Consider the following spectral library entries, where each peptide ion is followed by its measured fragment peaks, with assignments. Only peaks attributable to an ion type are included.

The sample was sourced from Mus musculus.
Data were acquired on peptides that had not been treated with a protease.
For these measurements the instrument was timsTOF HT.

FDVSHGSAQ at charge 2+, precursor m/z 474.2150
362.1685	23	b3
482.1990	25	y5-NH3
569.2298	20	y6-NH3
586.2646	69	b5
643.2842	43	b6
685.3303	100	y7
712.3052	47	b7-H2O
730.3219	33	b7
783.3514	23	b8-H2O
800.3481	34	y8
801.3627	31	b8
Est. probability: 99%